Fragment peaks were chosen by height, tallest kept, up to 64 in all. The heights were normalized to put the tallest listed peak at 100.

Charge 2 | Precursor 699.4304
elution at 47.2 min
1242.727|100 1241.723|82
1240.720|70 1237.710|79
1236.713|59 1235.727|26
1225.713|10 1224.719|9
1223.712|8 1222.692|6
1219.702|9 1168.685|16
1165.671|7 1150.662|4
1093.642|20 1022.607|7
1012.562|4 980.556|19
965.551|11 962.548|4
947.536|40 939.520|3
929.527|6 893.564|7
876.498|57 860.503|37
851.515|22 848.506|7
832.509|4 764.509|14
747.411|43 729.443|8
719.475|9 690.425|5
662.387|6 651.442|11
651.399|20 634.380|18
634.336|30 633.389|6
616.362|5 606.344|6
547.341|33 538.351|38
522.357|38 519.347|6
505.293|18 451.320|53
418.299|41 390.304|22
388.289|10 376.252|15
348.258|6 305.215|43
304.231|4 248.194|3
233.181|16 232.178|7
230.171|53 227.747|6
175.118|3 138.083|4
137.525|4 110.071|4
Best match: [TMTpro]-LESLEAK[TMTpro]
Assignment confidence: 90%
Mods: a TMTpro tag on the N-terminus and a TMTpro tag on K7 | Monoisotopic mass: 1396.8423 Da | Intensity explained: 32% | Bond coverage: 5 of 6 | Precursor neutral mass: 1396.846 Da | Residues whose order the peaks leave open: S3-L4
Annotation: 305.22 -> whole tag; 390.30 -> a1+; 418.30 -> b1+; 451.32 -> y1+; 519.35 -> a2+; 522.36 -> y2+; 547.34 -> b2+; 616.36 -> b3-H2O+; 633.39 -> y3-H2O+; 651.40 -> y3+; 690.43 -> precursor-H2O++; 729.44 -> b4-H2O+; 848.51 -> a5+; 851.52 -> y5+; 876.50 -> b5+; 929.53 -> b6-H2O+; 947.54 -> b6+; 962.55 -> y6-H2O+; 980.56 -> y6+

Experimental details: Sampled organism(s): Homo sapiens. Sample conditions: material: cells. The proteins were cleaved with trypsin. Fragmentation technique: HCD.